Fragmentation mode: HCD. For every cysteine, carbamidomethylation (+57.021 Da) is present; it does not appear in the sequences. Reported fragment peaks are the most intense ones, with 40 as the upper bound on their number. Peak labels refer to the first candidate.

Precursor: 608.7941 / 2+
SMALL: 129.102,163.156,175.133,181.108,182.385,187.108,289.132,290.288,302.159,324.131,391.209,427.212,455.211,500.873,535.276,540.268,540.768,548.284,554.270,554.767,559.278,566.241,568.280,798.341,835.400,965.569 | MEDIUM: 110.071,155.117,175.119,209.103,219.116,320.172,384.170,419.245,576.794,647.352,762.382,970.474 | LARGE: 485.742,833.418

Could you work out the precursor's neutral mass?
1215.574 Da, i.e. (m/z − 1.00728) × 2.

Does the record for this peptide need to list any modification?
Yes, it is modified: oxidation on M1.

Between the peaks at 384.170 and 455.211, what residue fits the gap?
The gap amounts to 71.041; the matching residue is alanine (A) at residue mass 71.037.

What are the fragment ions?
175.119 y1 +R; 419.245 y3 +LM; 548.284 y4 +E; 647.352 y5 +V; 762.382 y6 +D; 833.418 y7 +A; 970.474 y8 +H; 485.742 y8^2+; 535.276 y9^2+ +V; 384.170 b3 +M(ox)VH; 455.211 b4 +A; 798.341 b7 +DVE; 289.132 y2-NH3; 320.172 b3-CH4SO; 391.209 b4-CH4SO; 219.116 a2; 427.212 a4; 576.794 precursor-CH4SO^2+; 181.108 internal HA-CO; 209.103 internal HA; 324.131 internal HAD; 110.071 immonium H

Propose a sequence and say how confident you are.
- M(ox)VHADVELMR (confident, 99%)